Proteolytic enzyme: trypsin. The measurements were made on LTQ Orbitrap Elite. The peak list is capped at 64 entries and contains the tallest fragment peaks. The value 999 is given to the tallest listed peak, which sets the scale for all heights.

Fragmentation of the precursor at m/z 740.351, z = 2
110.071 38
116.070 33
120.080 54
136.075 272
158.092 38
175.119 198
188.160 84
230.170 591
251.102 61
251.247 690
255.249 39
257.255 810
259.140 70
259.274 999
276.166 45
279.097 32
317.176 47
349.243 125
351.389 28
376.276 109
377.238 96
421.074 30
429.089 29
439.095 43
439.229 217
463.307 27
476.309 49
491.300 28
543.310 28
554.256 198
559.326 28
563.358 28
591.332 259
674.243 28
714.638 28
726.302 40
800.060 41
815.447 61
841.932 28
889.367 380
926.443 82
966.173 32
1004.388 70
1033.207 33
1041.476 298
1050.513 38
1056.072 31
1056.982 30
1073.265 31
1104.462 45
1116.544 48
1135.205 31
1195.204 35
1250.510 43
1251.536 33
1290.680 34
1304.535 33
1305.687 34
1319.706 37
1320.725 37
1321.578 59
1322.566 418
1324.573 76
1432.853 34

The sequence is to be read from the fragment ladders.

From precursor m/z 740.351 and charge 2+, the neutral mass comes to 1478.687 Da.

y ladder as read from the C-terminus, with water plus a proton (19.018) as the base:
y1 175.119: +156.101 = R
y2 276.166: +101.047 = T
y3 439.229: +163.063 = Y
y4 554.256: +115.027 = D
y6 726.302: +172.046 = a gap (could be D + G, in either order)
y7 889.367: +163.065 = Y
y8 1004.388: +115.021 = D
Step from the final y ion to the whole peptide (MH+): 475.31 = a gap (could be F + V, after taking off the terminal +229.16, in either order)

b-ion series, N-terminus onward, starting at 1.007 (a proton):
b1 377.238: +376.231 = F with the terminal +229.16
b2 476.309: +99.071 = V
b3 591.332: +115.023 = D
b? 926.443: +335.111 = a gap that this step does not resolve
b? 1041.476: +115.033 = D
The whole peptide (MH+ - H2O) lies 420.21 above the last b ion, matching a gap that this step does not resolve

Combined: [TMT6plex]-FVDY[gap 172.046]DYTR. These steps give only the mass of each gap.

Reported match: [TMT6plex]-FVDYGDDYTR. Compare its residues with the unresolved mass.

- GD: calculated 172.048, observed 172.046
Whole peptide: calculated 1478.688 Da, measured 1478.687.

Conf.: confident
Fragment matches: 120.08 is imm F, 136.08 is imm Y, 158.09 is y1-NH3, 175.12 is y1, 230.17 is whole tag, 259.14 is y2-NH3, 276.17 is y2, 349.24 is a1, 377.24 is b1, 439.23 is y3, 476.31 is b2, 554.26 is y4, 591.33 is b3, 726.30 is y6, 889.37 is y7, 926.44 is b6, 1004.39 is y8, 1041.48 is b7